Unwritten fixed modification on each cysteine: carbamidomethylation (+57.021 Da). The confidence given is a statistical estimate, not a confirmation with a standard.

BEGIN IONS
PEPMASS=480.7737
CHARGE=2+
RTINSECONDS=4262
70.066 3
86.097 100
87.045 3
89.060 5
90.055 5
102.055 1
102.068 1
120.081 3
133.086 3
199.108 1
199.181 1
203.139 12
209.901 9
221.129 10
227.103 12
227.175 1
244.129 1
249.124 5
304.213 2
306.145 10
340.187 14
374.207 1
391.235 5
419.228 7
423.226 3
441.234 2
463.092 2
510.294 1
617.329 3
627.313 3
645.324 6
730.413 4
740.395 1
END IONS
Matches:
- TFGLPELLA (confidence 99%)
Modified residues: none
Calculated monoisotopic mass: 959.5328 Da
Intensity explained: 85%
Bonds covered: 6 of 8
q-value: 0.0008
Measured neutral mass: 959.533 Da
Order not shown by the fragments: T1-F2, P5-E6
Interpreted peaks: 70.066 is imm P; 86.097 is imm L/I; 90.055 is y1; 102.055 is imm E; 120.081 is imm F; 199.108 is int. PE-CO; 199.181 is int. LL-CO; 203.139 is y2; 221.129 is a2; 227.103 is int. PE; 227.175 is int. LL; 249.124 is b2; 306.145 is b3; 340.187 is int. LPE; 391.235 is a4; 419.228 is b4; 617.329 is a6; 627.313 is b6-H2O; 645.324 is b6; 740.395 is b7-H2O

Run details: The sample originates from Synechocystis sp. PCC 6803 substr. GT-I. The digesting enzyme was trypsin. Spectra were acquired by HCD fragmentation; the instrument was Q Exactive HF.